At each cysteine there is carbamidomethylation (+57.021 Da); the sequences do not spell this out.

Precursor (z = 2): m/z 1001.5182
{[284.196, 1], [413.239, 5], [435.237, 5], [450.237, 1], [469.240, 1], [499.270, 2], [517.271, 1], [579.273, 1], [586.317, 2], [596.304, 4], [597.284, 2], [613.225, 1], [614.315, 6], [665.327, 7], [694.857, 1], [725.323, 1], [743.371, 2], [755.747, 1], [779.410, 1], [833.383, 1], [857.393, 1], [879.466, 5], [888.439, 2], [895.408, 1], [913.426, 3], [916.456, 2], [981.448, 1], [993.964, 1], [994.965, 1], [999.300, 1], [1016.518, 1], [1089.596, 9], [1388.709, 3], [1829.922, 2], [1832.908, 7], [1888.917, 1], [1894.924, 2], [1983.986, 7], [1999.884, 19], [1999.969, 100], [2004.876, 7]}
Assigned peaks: 435.237 y(3) +PYR; 665.327 y(5) +TE; 879.466 y(7) +TI; 1089.596 y(9) +PI; 1388.709 y(12) +PDS; 694.857 y(12)^2+; 916.456 y(16)^2+; 284.196 b(3) +AVL; 413.239 b(4) +E; 614.315 b(6) +SN; 913.426 b(9) +PDS; 743.371 y(13)-17^2+; 596.304 b(6)-18; 597.284 b(6)-17; 895.408 b(9)-18; 586.317 a(6)
Sequences that fit:
- AVLESNPDSPITITEPYR - 0.90
Mods: none; Calculated monoisotopic mass: 2001.0055 Da; Measured neutral mass: 2001.022 Da; Order taken from the database: A1-V2, S5-N6, P7-S9, P10-I11, T12-I13, T14-E15, P16-R18

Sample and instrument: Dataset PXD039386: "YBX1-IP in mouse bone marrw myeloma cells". The origin of the sample is Mus musculus. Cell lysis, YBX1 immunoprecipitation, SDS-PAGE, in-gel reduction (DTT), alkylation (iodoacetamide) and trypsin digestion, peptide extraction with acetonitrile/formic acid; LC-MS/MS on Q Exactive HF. Recorded for this sample: material: bone marrow myeloma cells; treatment: immunoprecipitation with anti-YBX1 antibody; extract: YBX1 immunoprecipitate, in-gel trypsin digest. Proteins were subjected to digestion with trypsin. Instrument: Q Exactive HF (fragmentation by CID).